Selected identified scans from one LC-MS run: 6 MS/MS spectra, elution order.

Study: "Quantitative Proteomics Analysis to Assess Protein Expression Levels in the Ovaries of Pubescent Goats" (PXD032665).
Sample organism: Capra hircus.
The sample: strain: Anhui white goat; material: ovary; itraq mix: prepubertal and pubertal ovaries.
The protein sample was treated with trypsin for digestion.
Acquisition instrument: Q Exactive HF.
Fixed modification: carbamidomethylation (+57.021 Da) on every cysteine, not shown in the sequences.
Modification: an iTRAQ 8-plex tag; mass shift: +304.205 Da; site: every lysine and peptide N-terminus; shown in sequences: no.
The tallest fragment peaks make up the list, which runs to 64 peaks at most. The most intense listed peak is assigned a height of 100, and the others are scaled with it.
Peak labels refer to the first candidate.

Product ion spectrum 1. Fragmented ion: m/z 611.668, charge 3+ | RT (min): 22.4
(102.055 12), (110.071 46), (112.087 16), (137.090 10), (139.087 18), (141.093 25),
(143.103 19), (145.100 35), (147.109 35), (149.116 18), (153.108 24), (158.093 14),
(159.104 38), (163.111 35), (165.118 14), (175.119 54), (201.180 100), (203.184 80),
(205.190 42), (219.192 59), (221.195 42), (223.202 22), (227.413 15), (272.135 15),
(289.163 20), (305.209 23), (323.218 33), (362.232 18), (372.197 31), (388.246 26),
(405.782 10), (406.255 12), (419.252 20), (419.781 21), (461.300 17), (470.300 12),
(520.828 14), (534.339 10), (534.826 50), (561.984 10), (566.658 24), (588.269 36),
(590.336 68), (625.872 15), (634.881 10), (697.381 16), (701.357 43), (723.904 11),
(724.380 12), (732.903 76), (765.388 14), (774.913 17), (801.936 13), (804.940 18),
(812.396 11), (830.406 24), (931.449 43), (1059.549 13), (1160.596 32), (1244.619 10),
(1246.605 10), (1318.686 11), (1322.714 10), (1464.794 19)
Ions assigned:
imm. E 102.055
imm. R-NH3 112.087
y1-NH3 158.093
y1 175.119
y2-NH3 272.135
y2 289.163
tag ion 305.209
y3-CH4SO 372.197
b1 406.255
b2++ 419.781
b3-H2O++ 461.300
b3++ 470.300
b4++ 534.826
y5-CH4SO 588.269
p-CH4SO+++ 590.336
b6-H2O++ 625.872
b6++ 634.881
y6-CH4SO 701.357
Best match: TKTEISEM[+15.9949]NR (probable, 90%)

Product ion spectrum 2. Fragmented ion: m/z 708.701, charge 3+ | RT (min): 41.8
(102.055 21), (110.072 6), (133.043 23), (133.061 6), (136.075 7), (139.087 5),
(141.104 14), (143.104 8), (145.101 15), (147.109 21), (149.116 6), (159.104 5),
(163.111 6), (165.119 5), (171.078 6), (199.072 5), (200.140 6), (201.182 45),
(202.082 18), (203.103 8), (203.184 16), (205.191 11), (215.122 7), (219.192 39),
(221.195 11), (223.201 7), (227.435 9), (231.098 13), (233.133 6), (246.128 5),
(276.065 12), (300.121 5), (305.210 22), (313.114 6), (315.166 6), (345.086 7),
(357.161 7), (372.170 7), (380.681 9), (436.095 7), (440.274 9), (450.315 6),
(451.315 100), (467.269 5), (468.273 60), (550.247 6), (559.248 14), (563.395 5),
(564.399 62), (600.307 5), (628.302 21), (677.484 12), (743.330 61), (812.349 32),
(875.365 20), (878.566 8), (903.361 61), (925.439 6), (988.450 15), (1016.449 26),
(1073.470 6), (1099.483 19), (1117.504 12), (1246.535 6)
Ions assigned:
imm. E 102.055
imm. C(cam) 133.043
imm. Y 136.075
SN internal 202.082
TE-CO internal 203.103
TE internal 231.098
CD internal 276.065
tag ion 305.210
SNL internal 315.166
CDC internal 436.095
a1 440.274
y1 451.315
b1 468.273
y2 564.399
a2 600.307
b2 628.302
y3 677.484
b3 743.330
a4 875.365
y5 878.566
b4 903.361
a5 988.450
b5 1016.449
b6-H2O 1099.483
b6 1117.504
b7 1246.535
Best match: YCDCLTESNLIK (confident, 99%)

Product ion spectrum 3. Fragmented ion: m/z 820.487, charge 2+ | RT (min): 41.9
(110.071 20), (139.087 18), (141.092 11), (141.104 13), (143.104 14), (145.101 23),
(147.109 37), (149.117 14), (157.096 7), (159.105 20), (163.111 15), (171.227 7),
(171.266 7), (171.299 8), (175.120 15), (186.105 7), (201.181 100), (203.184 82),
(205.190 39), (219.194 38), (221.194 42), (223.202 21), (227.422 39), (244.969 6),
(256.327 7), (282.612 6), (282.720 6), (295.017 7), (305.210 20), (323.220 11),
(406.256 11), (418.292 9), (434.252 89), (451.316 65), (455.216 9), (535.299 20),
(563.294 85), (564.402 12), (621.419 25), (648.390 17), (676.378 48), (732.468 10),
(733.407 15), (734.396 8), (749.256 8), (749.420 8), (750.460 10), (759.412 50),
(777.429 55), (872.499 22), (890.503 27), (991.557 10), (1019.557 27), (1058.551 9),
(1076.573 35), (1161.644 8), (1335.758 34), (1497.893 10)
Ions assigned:
tag ion 305.210
a1 406.256
b1 434.252
y1 451.316
a2 535.299
b2 563.294
y2 564.402
y3 621.419
a3 648.390
b3 676.378
y4 750.460
b4-H2O 759.412
b4 777.429
b5-H2O 872.499
b5 890.503
a6 991.557
b6 1019.557
b7-H2O 1058.551
b7 1076.573
Best match: EELTLEGIK (confident, 99%)

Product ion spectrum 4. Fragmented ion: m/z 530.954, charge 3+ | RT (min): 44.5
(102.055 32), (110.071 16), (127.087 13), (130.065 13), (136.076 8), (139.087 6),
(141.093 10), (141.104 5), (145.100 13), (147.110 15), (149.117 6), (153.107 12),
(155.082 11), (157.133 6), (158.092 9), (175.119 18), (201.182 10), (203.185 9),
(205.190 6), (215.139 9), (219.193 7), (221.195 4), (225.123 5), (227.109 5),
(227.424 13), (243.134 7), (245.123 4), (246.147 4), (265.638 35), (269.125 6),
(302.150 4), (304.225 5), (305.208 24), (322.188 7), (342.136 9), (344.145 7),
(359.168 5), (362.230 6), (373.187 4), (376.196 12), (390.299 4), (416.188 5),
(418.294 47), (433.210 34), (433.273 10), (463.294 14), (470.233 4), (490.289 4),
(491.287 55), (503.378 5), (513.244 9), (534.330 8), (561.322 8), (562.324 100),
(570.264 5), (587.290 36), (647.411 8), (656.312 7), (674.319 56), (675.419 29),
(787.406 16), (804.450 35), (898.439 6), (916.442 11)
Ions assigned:
imm. E 102.055
GP-CO internal 127.087
GP internal 155.082
y1-NH3 158.092
y1 175.119
IE-CO internal 215.139
IE-H2O internal 225.123
IE internal 243.134
y2-NH3 245.123
y6++ 265.638
GPGG internal 269.125
y3-NH3 302.150
y4-NH3 359.168
y4 376.196
y5-NH3 416.188
y5 433.210
a1 463.294
b1 491.287
y6-NH3 513.244
a2 534.330
b2 562.324
y7-NH3 570.264
y7 587.290
a3 647.411
y8-H2O 656.312
y8 674.319
b3 675.419
y9 787.406
b4 804.450
y10-H2O 898.439
y10 916.442
Best match: WAIELSGPGGGSR (confident, 99%)
Protein's organism: Capra hircus

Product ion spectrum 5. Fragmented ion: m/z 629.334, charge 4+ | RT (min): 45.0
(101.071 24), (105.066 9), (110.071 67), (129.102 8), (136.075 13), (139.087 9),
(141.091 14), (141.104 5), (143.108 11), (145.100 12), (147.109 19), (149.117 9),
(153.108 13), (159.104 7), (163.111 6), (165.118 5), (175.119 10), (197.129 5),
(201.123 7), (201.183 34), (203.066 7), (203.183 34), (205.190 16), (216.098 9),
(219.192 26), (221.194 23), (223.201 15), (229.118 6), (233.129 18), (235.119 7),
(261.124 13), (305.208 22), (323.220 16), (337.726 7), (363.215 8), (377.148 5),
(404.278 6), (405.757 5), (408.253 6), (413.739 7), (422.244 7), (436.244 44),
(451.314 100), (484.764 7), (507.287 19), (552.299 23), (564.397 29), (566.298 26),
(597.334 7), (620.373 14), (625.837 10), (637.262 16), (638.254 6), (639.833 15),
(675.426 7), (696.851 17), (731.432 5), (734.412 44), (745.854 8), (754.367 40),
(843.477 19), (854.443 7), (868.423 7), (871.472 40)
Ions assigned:
imm. Q 101.071
imm. H 110.071
imm. Y 136.075
DL-CO internal 201.123
DS internal 203.066
SQ internal 216.098
DL internal 229.118
PY-CO internal 233.129
HP internal 235.119
PY internal 261.124
a1 408.253
b5++ 436.244
y1 451.314
b6++ 484.764
b2 507.287
y2 564.397
b7++ 566.298
b3 620.373
PYFND internal 637.262
b8++ 639.833
y3-NH3 675.426
b9++ 696.851
b4 734.412
b10-NH3++ 745.854
b10++ 754.367
a5 843.477
b5-NH3 854.443
b12++ 868.423
b5 871.472
Best match: MALNHPYFNDLDSQIK (confident, 99%)

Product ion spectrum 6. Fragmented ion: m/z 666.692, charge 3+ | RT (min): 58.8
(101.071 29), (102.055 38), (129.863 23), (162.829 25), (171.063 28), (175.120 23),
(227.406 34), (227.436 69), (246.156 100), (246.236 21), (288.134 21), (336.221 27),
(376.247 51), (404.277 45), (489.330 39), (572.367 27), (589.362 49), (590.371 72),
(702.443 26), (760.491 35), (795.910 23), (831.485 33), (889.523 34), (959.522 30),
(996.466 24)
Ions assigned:
imm. Q 101.071
imm. E 102.055
y1 175.120
y2 246.156
b1 376.247
b2 489.330
b3-H2O 572.367
b3 590.371
b5 760.491
b6 889.523
y8 996.466
Best match: ALTVAELTQQMFDAR (confident, 99%)